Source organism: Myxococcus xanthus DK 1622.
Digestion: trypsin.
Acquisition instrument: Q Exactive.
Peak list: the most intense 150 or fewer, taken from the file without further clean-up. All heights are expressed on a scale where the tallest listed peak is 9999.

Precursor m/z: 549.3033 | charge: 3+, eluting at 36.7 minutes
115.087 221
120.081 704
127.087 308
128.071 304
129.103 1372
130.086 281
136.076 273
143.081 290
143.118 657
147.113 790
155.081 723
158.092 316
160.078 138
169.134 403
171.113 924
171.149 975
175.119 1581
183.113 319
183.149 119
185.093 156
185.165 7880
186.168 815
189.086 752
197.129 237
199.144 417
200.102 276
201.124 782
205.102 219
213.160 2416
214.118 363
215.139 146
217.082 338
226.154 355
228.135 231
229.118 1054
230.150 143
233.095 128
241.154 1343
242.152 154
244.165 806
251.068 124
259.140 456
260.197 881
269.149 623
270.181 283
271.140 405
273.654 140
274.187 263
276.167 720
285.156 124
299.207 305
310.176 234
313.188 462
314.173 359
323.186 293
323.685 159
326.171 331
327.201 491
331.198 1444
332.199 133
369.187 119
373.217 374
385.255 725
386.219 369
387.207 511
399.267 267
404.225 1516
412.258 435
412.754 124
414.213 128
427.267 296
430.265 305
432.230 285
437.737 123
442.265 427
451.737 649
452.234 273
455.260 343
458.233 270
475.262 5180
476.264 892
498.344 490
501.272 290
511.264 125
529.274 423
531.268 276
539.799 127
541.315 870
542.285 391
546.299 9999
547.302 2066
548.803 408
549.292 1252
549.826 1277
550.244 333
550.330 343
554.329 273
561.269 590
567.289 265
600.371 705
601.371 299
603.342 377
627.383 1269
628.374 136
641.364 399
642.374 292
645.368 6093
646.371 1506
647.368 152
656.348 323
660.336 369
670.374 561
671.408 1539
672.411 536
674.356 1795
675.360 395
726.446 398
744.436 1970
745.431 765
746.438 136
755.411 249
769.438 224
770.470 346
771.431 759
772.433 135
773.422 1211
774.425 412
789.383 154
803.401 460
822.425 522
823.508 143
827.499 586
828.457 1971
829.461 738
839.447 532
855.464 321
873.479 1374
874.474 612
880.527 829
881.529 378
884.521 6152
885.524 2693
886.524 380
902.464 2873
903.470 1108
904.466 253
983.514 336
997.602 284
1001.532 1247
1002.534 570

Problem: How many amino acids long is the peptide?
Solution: 15 amino acid residues.

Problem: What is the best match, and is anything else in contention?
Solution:
1. MTKAELVEVVAAQTR (confidence 99%)

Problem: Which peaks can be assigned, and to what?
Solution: y1 at 175.12; y2 at 276.17; y3 at 404.23; y4 at 475.26; y5 at 546.30; y5++ at 273.65; y6 at 645.37; y6++ at 323.19; y7 at 744.44; y8 at 873.48; b2 at 233.10; b4 at 432.23; b5 at 561.27; b6 at 674.36; b7 at 773.42; b8 at 902.46; b8++ at 451.74; b9 at 1001.53; b9++ at 501.27; y1-NH3 at 158.09; y2-NH3 at 259.14; y4-NH3 at 458.23; y5-NH3 at 529.27; y8-H2O at 855.46; b4-H2O at 414.21; b6-H2O at 656.35; b7-H2O at 755.41; b9-H2O at 983.51; a2 at 205.10; a7 at 745.43; a8 at 874.47; AA-CO internal at 115.09; AA internal at 143.08; VA-CO internal at 143.12; VA internal at 171.11; VV-CO internal at 171.15; VV internal at 199.14; AQ internal at 200.10; VE-CO internal at 201.12; VE internal at 229.12; TK internal at 230.15; VAA internal at 242.15; AAQ internal at 271.14; AEL internal at 314.17; KAEL internal at 442.27; y6++ 13C at 323.69; b8++ 13C at 452.23; y4 13C at 476.26; y5 13C at 547.30; y6 13C at 646.37; b6 13C at 675.36; a7 13C at 746.44; b7 13C at 774.43; b8 13C at 903.47; b8 13C2 at 904.47; b9 13C at 1002.53
Probable co-eluting peptide: VIGGVAGLVSPK (2+, m/z 548.84): y1 at 147.11; b2 at 213.16; y2 at 244.17; b3 at 270.18; b4 at 327.20; y3 at 331.20; y4 at 430.27; b7 at 554.33; y6 at 600.37; y7 at 671.41; y9 at 827.50; y10 at 884.52; y11 at 997.60